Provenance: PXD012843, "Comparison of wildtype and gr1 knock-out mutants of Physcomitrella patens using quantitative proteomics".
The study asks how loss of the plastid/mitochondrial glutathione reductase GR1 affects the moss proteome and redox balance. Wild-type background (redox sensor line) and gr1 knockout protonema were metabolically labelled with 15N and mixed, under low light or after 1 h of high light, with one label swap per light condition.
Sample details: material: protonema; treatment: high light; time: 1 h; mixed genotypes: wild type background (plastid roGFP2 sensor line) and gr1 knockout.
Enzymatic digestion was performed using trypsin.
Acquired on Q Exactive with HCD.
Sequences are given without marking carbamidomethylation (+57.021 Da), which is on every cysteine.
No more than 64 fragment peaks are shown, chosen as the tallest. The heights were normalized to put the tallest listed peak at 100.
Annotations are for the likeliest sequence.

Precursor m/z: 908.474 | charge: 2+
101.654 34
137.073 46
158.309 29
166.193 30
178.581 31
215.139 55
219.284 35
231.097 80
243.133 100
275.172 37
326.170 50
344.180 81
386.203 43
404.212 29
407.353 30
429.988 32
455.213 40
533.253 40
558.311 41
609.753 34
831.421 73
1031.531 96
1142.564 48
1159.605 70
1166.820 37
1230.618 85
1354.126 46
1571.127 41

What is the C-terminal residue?
K, that is, lysine.

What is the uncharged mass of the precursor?
Take the m/z, subtract 1.00728, multiply what remains by 2, and you get 1814.933 Da.

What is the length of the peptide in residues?
Residues: 16.

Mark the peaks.
275.172 → y2 +QK
404.212 → y3 +E
533.253 → y4 +E
831.421 → y7 +ANL
1031.531 → y9 +SL
1159.605 → y10 +Q
1230.618 → y11 +A
243.133 → b2 +IE
344.180 → b3 +T
386.203 → y3-H2O
1142.564 → y10-NH3
326.170 → b3-H2O
455.213 → b4-H2O
215.139 → a2
231.097 → internal ET

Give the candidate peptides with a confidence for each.
IETELAQSLANLEEQK - 99%

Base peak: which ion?
At m/z 243.133: b2, corresponding to the first 2 residues (IE), charge 1+.